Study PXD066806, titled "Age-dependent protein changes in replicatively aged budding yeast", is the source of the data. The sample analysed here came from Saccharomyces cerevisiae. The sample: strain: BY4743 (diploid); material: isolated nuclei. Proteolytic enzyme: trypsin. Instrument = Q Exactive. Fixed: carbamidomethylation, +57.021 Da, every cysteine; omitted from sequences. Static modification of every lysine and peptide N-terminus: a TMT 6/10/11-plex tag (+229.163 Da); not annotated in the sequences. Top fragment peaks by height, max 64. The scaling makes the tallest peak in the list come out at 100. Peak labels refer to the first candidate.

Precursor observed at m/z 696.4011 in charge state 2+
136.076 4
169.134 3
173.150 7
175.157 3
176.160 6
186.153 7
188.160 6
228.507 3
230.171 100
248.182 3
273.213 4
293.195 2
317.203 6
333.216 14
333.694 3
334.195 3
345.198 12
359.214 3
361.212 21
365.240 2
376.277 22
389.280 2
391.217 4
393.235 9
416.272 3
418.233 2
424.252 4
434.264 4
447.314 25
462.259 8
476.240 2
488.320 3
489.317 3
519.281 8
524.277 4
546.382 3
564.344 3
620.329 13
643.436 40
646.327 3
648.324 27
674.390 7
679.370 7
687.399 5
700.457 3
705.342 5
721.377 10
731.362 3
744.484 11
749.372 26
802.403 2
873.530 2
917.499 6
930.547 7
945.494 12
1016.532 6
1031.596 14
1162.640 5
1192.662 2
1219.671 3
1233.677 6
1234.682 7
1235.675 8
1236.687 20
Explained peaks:
376.277,y1 +K
447.314,y2 +A
546.382,y3 +V
643.436,y4 +P
744.484,y5 +T
873.530,y6 +E
930.547,y7 +G
1031.596,y8 +T
361.212,b1 +M
462.259,b2 +T
519.281,b3 +G
648.324,b4 +E
749.372,b5 +T
945.494,b7 +PV
1016.532,b8 +A
731.362,b5-H2O
333.216,a1
434.264,a2
620.329,a4
721.377,a5
917.499,a7
687.399,p-H2O++
230.171,whole tag
Assignment: MTGETPVAK
Probability: 99%
Mods: only the fixed ones
Elemental formula: C55[13C]8H108N12[15N]2O18S
Calculated monoisotopic mass: 1390.7896 Da
Error: -1.4 ppm
Matched intensity: 67%
Cleavages seen: 8 of 8
Species: Saccharomyces cerevisiae
Precursor neutral mass: 1390.788 Da
Residues the ladder does not order: none